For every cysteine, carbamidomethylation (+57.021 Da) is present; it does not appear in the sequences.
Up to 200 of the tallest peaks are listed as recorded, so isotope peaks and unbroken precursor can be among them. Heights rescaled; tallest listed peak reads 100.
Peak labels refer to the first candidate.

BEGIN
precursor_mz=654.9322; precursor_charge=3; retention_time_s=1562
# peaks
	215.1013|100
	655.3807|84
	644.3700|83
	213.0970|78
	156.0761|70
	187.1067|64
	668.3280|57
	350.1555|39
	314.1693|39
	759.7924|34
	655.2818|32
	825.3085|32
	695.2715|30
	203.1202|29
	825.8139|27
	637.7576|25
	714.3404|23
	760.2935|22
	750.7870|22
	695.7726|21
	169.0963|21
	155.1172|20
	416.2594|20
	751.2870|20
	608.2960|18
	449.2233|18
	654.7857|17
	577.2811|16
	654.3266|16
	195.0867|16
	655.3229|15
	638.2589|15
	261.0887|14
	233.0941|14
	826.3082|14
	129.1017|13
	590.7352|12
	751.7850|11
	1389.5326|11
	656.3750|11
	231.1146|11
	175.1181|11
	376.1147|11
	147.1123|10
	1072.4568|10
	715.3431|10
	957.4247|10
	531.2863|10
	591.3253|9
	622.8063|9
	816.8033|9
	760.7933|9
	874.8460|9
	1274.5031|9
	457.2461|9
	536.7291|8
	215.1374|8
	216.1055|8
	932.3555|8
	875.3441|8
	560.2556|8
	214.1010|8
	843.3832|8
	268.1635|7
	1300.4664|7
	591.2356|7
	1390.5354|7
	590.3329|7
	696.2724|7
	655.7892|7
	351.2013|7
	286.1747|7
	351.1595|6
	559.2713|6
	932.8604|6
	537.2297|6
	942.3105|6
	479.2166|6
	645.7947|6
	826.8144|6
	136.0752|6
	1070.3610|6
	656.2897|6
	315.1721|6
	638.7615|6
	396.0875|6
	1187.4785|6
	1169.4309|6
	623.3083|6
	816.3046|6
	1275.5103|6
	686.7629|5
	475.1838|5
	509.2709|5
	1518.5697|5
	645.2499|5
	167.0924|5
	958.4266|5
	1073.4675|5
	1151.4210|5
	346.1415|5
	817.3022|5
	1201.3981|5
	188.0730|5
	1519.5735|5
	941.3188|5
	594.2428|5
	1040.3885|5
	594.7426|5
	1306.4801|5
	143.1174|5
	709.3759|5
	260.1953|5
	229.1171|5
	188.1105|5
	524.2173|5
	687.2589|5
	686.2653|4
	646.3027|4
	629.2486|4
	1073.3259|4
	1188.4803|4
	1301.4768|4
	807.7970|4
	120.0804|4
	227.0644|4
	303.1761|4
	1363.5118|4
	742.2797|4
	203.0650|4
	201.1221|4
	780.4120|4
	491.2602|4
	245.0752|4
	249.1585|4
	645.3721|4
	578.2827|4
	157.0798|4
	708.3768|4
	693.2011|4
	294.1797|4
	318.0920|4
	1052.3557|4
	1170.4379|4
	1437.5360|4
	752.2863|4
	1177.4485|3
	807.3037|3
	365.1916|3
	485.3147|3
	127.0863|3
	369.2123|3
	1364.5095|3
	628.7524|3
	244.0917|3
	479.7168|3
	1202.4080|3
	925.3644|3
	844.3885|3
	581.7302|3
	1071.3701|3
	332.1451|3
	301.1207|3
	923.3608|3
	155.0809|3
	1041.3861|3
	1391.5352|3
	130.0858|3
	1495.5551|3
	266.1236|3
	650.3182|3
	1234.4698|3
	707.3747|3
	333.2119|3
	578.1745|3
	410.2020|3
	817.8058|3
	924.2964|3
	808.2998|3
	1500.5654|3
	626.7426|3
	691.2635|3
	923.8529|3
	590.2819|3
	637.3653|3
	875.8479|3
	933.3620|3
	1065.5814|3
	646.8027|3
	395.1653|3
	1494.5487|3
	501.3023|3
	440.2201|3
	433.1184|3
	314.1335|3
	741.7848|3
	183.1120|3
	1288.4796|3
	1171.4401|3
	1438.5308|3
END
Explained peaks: y1 +H 156.08, y2 +G 213.10, y3 +H 350.16, y4 +V 449.22, y5 +Q 577.28, y6 +H 714.34, y7 +E 843.38, y8 +N 957.42, y8(2+) 479.22, y9 +D 1072.46, y9(2+) 536.73, y10 +D 1187.48, y10(2+) 594.24, y11 +S 1274.50, y11(2+) 637.76, y12 +D 1389.53, y12(2+) 695.27, y13 +E 1518.57, y13(2+) 759.79, y14(2+) +M 825.31, y15(2+) +V 874.85, y16(2+) +D 932.36, b2 +VD 215.10, b3 +V 314.17, y2-18 195.09, y3-18 332.15, y5-17 560.26, y11-18(2+) 628.75, y11-17(2+) 629.25, y12-18(2+) 686.27, y12-17(2+) 686.76, y13-18 1500.57, y13-18(2+) 750.79, y14-18(2+) 816.30, y14-17(2+) 816.80, y16-18(2+) 923.36, a2 187.11, a3 286.17, int. DS 203.07, int. VM-28 203.12, int. ED-18 227.06, int. VM 231.11, int. ME-28 233.09, int. NE 244.09, int. ED 245.08, int. ME 261.09, int. HQ 266.12, int. DSD 318.09, int. DVM 346.14, int. HQV 365.19, int. MED 376.11, int. EHQ 395.17, int. DSDD 433.12, int. DVME 475.18, y1 13C 157.08, a2 13C 188.11, y2 13C 214.10, b2 13C 216.11, b3 13C 315.17, y3 13C 351.16, y8(2+) 13C 479.72, y9(2+) 13C 537.23, y5 13C 578.28, y10(2+) 13C 594.74, y11(2+) 13C 638.26, y11(2+) 13C2 638.76, y12-17(2+) 13C 687.26, y12(2+) 13C 695.77, y12(2+) 13C2 696.27, y6 13C 715.34, y13-18(2+) 13C 751.29, y13-18(2+) 13C2 751.79, y13-18(2+) 13C3 752.29, y13(2+) 13C 760.29, y13(2+) 13C2 760.79, y14-17(2+) 13C 817.30, y14-17(2+) 13C2 817.81, y14(2+) 13C 825.81, y14(2+) 13C2 826.31, y14(2+) 13C3 826.81, y7 13C 844.39, y15(2+) 13C 875.34, y15(2+) 13C2 875.85, y16(2+) 13C 932.86, y16(2+) 13C2 933.36, y8 13C 958.43, y9 13C 1073.47, y10 13C 1188.48, y11 13C 1275.51, y12 13C 1390.54, y12 13C2 1391.54, y13 13C 1519.57
Candidate: VDVMEDSDDNEHQVHGH
Estimated probability: 99%
Other candidates: n/a
Modifications: none
Formula: C78H115N25O33S
Calculated mass: 1961.7810 Da
Mass error: -3.2 ppm
Bond coverage: 16 of 16
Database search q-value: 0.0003
Taxon: Mus musculus
Measured neutral mass: 1961.775 Da
Cleavage: one end was not made by the enzyme

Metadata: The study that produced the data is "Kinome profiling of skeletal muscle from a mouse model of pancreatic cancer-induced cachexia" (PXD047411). The material is from Mus musculus. Proteins were subjected to digestion with trypsin. Mass spectrometer: Q Exactive HF. Fragmentation method: HCD.